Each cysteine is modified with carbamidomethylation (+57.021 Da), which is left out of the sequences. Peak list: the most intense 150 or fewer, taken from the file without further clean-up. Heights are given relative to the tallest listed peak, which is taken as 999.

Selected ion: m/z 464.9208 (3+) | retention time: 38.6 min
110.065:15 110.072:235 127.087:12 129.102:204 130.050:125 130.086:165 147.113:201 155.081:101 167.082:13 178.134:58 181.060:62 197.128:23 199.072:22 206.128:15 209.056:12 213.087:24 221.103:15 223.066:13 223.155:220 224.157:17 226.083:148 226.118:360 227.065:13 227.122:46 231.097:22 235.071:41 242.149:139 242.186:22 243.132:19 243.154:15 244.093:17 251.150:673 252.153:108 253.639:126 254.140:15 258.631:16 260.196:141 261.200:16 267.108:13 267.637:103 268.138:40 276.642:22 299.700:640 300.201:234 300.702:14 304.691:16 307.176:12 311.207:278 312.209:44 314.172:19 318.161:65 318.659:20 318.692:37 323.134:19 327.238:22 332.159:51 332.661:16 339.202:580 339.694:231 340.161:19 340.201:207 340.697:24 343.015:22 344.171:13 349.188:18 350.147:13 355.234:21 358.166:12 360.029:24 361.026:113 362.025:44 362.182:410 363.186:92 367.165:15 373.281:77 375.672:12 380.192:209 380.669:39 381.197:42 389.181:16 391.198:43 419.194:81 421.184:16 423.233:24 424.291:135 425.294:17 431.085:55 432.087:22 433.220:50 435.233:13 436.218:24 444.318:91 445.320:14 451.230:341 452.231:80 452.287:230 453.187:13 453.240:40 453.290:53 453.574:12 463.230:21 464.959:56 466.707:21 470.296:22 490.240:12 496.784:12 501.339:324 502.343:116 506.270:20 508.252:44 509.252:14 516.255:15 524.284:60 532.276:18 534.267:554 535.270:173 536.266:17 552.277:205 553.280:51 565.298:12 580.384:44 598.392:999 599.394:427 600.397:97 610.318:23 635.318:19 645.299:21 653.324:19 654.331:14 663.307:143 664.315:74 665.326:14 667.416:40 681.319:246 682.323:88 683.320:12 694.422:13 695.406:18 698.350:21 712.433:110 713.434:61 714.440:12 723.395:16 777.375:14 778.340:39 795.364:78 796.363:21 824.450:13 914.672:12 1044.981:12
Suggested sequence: HLEATENPGALIK (99%)
PTMs: none
Monoisotopic mass: 1391.7409 Da
Mass error: -0.2 ppm
Cleavages seen: 11 of 12
Protein match: Ribulose-phosphate 3-epimerase (RPE, Q96AT9)
Location: 94-106
Species: Homo sapiens
Observed mass: 1391.741 Da
Stretches of unproven order: H1-L2
Ion assignments: {"598.392": "y6", "251.150": "b2", "299.700": "y6 2+", "339.202": "int. PGAL", "534.267": "b5-H2O", "599.394": "y6 M+1", "362.182": "b3-H2O", "226.118": "b4 2+", "451.230": "b4", "501.339": "y5", "681.319": "b6", "110.072": "imm(H)", "300.201": "y6 2+ M+1", "452.287": "int. PGALI", "223.155": "a2", "380.192": "b3", "552.277": "b5", "129.102": "y1-H2O", "147.113": "y1", "535.270": "b5-H2O M+1", "130.086": "y1-NH3", "226.083": "int. EN-H2O", "663.307": "b6-H2O", "260.196": "y2", "242.149": "int. GAL", "502.343": "y5 M+1", "712.433": "y7", "252.153": "b2 M+1", "267.637": "b5-H2O 2+", "155.081": "int. PG", "600.397": "y6 M+2", "363.186": "b3-H2O M+1", "444.318": "y4", "682.323": "b6 M+1", "452.231": "b4 M+1", "795.364": "b7", "373.281": "y3", "664.315": "b6-H2O M+1", "713.434": "y7 M+1", "524.284": "a5", "453.290": "int. PGALI M+1", "553.280": "b5 M+1", "332.159": "b6-H2O 2+", "433.220": "b4-H2O", "381.197": "b3 M+1", "268.138": "b5-H2O 2+ M+1", "778.340": "b7-NH3", "213.087": "int. TE-H2O", "423.233": "a4", "231.097": "int. TE", "276.642": "b5 2+", "242.186": "y2-H2O", "796.363": "b7 M+1", "466.707": "b9-NH3 2+", "355.234": "int. GALI", "653.324": "a6", "314.172": "int. LEA", "340.161": "int. NPGA", "243.132": "int. LE", "695.406": "y7-NH3", "224.157": "a2 M+1", "244.093": "int. EN", "332.661": "b6-H2O 2+ M+1", "261.200": "y2 M+1", "389.181": "b7-H2O 2+", "243.154": "int. GAL M+1", "300.702": "y6 2+ M+2", "445.320": "y4 M+1", "654.331": "a6 M+1", "824.450": "y8-NH3", "127.087": "int. PG-CO", "714.440": "y7 M+2"}

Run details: The sample analysed here came from Homo sapiens. The fragments were produced by HCD.